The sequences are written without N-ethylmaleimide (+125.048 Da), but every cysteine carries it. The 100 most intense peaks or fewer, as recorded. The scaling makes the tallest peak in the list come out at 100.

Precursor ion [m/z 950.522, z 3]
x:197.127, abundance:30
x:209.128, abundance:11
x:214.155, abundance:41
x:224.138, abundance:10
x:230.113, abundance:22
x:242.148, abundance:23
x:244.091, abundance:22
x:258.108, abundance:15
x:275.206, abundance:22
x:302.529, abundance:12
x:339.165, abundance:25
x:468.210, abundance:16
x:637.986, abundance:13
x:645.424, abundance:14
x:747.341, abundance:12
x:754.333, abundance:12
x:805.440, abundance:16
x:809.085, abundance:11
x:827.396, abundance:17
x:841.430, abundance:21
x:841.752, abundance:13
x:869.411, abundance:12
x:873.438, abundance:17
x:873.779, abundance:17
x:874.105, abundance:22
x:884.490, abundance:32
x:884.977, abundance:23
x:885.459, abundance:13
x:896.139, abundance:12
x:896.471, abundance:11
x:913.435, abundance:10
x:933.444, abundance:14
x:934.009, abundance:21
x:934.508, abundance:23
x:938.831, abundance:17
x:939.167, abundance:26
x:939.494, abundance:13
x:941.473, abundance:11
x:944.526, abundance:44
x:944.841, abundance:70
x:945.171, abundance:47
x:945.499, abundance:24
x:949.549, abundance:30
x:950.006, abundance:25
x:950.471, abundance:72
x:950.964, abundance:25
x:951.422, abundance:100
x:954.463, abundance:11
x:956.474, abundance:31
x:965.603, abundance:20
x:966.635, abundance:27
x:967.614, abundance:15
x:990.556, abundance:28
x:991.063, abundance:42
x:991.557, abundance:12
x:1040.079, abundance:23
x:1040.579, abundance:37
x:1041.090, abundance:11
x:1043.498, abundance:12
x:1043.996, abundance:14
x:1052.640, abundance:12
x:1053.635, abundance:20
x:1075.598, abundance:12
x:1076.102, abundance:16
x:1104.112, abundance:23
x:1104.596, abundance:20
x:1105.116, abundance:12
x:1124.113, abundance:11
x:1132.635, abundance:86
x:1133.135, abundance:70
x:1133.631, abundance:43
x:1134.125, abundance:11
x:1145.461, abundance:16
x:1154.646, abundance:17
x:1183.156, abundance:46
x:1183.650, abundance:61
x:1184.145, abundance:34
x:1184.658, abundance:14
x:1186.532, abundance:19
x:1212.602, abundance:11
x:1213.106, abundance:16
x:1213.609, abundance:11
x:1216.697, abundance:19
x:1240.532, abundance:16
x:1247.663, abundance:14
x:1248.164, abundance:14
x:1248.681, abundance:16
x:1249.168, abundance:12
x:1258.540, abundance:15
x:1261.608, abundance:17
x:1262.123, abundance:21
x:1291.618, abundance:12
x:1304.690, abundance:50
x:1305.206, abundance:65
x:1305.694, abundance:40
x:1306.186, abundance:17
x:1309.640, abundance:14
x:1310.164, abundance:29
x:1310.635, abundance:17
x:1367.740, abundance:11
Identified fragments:
a2: 214.155
b2-H2O: 224.138
b2: 242.148
y2: 275.206
b3-NH3: 339.165
b4-NH3: 468.210
y5: 645.424
b8-NH3: 754.333
y13²⁺: 805.440
y15²⁺: 884.490
y16²⁺: 934.009
y16²⁺ isotope: 934.508
prec-H2O³⁺: 944.526
prec-NH3³⁺: 944.841
prec-NH3³⁺ isotope: 945.171
prec-NH3³⁺ 2nd isotope: 945.499
y17²⁺: 990.556
y17²⁺ isotope: 991.063
y17²⁺ 2nd isotope: 991.557
y18²⁺: 1040.079
y18²⁺ isotope: 1040.579
y18²⁺ 2nd isotope: 1041.090
y19²⁺: 1075.598
y19²⁺ isotope: 1076.102
y20²⁺: 1104.112
y21-NH3²⁺: 1124.113
y21²⁺: 1132.635
y21²⁺ isotope: 1133.135
y21²⁺ 2nd isotope: 1133.631
y21²⁺ 3rd isotope: 1134.125
y22²⁺: 1183.156
y22²⁺ isotope: 1183.650
y22²⁺ 2nd isotope: 1184.145
y23²⁺: 1247.663
y23²⁺ isotope: 1248.164
y24²⁺: 1304.690
Call: QLNETGGAVLVSAPIRPEEQDKLEKK (0.90)
PTMs: none; Formula: C123H209N35O42; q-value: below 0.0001; Organism: Rattus norvegicus; Measured neutral mass: 2848.544 Da

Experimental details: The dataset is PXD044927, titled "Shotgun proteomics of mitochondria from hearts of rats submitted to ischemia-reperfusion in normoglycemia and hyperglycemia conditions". Organism(s): Rattus norvegicus. Digestion of the proteins employed trypsin. Acquisition was done on Q Exactive HF.